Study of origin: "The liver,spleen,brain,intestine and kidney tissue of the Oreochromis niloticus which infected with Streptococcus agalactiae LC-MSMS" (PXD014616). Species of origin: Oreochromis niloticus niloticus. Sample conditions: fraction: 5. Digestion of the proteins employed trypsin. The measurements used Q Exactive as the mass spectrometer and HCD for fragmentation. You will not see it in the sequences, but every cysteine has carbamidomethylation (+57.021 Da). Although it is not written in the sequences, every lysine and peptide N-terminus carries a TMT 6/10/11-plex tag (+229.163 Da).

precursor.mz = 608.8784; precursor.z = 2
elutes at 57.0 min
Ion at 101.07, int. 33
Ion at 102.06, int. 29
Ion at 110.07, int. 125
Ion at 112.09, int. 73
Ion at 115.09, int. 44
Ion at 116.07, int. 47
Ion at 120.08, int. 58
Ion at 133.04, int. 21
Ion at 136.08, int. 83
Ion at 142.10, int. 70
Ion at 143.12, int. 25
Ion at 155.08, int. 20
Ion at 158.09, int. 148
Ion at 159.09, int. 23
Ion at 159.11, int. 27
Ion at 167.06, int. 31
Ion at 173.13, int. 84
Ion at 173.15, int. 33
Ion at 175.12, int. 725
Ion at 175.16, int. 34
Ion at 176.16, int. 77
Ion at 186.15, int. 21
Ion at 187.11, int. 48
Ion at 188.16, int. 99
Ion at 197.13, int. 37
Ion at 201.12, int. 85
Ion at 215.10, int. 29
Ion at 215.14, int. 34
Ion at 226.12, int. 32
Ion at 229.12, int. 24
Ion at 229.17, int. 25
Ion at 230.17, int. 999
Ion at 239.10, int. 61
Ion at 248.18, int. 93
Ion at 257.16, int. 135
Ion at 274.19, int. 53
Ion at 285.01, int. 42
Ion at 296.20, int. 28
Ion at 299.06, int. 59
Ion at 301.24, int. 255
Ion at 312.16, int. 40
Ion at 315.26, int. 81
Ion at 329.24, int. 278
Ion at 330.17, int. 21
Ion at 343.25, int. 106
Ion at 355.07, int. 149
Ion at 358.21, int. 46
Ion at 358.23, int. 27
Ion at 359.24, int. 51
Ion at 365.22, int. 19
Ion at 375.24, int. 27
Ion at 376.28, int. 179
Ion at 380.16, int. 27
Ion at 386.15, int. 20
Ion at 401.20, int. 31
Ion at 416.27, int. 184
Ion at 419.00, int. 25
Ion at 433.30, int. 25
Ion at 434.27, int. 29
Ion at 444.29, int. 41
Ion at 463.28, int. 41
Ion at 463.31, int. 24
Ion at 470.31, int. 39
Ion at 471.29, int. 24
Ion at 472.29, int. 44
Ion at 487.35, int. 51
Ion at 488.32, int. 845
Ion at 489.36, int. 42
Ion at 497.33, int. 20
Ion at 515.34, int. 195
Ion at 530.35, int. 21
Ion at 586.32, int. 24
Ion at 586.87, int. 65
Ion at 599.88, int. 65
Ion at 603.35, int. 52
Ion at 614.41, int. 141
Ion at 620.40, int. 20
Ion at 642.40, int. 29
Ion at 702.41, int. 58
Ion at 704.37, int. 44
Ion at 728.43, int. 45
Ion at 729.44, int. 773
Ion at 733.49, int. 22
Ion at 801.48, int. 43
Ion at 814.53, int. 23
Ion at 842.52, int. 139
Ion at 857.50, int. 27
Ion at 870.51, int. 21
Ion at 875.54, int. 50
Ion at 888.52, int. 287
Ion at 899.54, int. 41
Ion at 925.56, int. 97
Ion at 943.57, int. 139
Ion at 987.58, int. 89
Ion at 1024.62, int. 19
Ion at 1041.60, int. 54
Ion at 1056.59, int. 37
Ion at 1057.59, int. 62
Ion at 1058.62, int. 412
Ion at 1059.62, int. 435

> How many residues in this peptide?
The peptide has 9 residues.

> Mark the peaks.
y1 +R (175.12) | y2 +V (274.19) | y3 +T (375.24) | y4 +L (488.32) | y5 +D (603.35) | y6 +V (702.41) | y7 +V (801.48) | y8 +S (888.52) | b1 +V (329.24) | b2 +S (416.27) | b3 +V (515.34) | b4 +V (614.41) | b5 +D (729.44) | b6 +L (842.52) | b7 +T (943.57) | y1-NH3 (158.09) | y2-NH3 (257.16) | y3-NH3 (358.21) | y4-H2O (470.31) | y4-NH3 (471.29) | y5-NH3 (586.32) | y8-H2O (870.51) | b3-H2O (497.33) | b7-H2O (925.56) | b8-H2O (1024.62) | a1 (301.24) | a3 (487.35) | a6 (814.53) | prec-H2O(2+) (599.88) | int(SV-CO) (159.11) | int(TV-CO) (173.13) | int(SV) (187.11) | int(LT-H2O) (197.13) | int(TV) (201.12) | int(VD) (215.10) | int(LT) (215.14) | int(DL) (229.12) | int(DLT-H2O) (312.16) | int(DLT) (330.17) | int(SVVD) (401.20) | imm(R-NH3) (112.09) | tag ion (230.17)

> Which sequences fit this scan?
VSVVDLTVR
Confidence: high

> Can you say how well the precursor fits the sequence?
The calculated m/z equals 608.8768; accordingly, the error equals +2.7 ppm.

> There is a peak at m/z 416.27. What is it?
At m/z 416.27: b2, corresponding to the first 2 residues (VS), charge 1+.

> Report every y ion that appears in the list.
y1, y2, y3, y4, y5, y6, y7 and y8.